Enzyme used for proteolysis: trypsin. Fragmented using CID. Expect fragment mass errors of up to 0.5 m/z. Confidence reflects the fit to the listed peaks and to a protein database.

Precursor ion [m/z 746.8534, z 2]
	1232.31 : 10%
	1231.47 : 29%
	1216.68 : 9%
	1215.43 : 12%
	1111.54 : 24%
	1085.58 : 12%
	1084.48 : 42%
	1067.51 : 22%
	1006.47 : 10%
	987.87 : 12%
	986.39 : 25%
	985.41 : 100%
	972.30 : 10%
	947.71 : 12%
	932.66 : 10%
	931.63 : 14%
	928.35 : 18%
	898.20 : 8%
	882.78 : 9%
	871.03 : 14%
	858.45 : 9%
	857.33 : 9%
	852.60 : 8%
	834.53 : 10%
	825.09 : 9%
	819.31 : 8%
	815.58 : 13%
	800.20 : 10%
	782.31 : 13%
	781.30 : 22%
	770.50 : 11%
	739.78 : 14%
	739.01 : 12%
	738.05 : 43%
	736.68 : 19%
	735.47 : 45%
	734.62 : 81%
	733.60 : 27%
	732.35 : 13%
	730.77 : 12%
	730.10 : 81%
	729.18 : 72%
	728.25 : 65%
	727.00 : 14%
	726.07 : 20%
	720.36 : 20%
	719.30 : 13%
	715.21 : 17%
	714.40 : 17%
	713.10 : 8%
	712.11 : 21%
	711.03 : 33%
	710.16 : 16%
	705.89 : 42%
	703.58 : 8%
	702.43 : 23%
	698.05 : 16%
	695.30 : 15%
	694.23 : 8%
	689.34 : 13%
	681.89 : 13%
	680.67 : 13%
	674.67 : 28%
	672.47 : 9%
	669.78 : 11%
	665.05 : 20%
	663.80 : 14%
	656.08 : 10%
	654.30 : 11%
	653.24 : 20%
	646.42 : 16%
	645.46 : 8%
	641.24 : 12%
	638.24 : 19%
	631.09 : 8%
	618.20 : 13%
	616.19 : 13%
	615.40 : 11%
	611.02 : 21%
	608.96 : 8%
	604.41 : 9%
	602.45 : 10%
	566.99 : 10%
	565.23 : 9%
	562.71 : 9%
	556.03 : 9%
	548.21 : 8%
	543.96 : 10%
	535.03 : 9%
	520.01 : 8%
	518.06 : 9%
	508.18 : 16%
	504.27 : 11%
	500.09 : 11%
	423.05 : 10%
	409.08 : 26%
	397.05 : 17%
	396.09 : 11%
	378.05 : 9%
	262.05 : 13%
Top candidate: FNFVGFYNGWNK (confidence 99%)
Mods: none
Explained intensity: 25%
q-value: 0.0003
Measured neutral mass: 1491.692 Da
Order taken from the database: F1-N2, G9-K12
Peak labels: b2 at 262.05; b3 at 409.08; y4 at 504.27; b4 at 508.18; b5-17 at 548.21; b5 at 565.23; y10(2+) at 616.19; y5 at 618.20; b6-18 at 694.23; precursor-18(2+) at 738.05; y6 at 781.30; y6 isotope at 782.31; b7-18 at 857.33; y7 at 928.35; y8 at 985.41; y8 isotope at 986.39; y9 at 1084.48; y9 isotope at 1085.58; b10-17 at 1215.43; y10 at 1231.47; y10 isotope at 1232.31